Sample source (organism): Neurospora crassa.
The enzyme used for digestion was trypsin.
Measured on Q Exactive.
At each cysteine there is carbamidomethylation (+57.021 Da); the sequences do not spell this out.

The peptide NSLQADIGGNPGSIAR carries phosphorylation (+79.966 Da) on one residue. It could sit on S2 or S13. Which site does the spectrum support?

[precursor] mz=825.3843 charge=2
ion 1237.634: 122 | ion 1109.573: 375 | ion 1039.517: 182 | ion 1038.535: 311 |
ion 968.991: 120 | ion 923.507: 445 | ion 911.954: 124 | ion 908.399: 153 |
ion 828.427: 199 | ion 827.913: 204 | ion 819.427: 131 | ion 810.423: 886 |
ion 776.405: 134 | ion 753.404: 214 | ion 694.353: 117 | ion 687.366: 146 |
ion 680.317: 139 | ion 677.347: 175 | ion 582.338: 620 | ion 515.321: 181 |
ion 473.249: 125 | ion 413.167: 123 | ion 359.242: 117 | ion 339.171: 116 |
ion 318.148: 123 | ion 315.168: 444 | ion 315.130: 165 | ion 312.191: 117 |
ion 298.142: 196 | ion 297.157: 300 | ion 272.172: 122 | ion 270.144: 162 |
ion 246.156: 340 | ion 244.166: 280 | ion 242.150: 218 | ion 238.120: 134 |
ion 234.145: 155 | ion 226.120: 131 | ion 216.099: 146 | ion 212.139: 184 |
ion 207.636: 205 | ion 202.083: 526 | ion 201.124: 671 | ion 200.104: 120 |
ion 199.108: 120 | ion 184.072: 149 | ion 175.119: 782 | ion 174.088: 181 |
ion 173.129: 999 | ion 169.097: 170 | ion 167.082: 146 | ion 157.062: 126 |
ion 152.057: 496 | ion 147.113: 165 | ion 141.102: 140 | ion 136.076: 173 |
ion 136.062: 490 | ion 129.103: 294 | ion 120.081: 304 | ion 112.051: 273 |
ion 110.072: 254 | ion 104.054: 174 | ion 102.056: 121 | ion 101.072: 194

The site is S13: NSLQADIGGNPGS[Phospho]IAR. The signal assigned to b2 at 202.083, b3 at 315.168 and y9 at 908.399 is compatible with S13 and not with S2.

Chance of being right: 0.99
Matched peaks: 175.119 [y1], 246.156 [y2], 359.242 [y3], 680.317 [y6], 908.399 [y9], 202.083 [b2], 315.168 [b3], 582.338 [y6-98], 753.404 [y8-98], 810.423 [y9-98], 923.507 [y10-98], 1038.535 [y11-98], 1109.573 [y12-98], 1237.634 [y13-98], 184.072 [b2-18], 297.157 [b3-18], 298.142 [b3-17], 174.088 [a2], 776.405 [prec-98^2], 173.129 [internal-SL-28], 200.104 [internal-QA], 201.124 [internal-SL], 242.150 [internal-LQ], 315.130 [internal-QAD], 101.072 [immonium Q]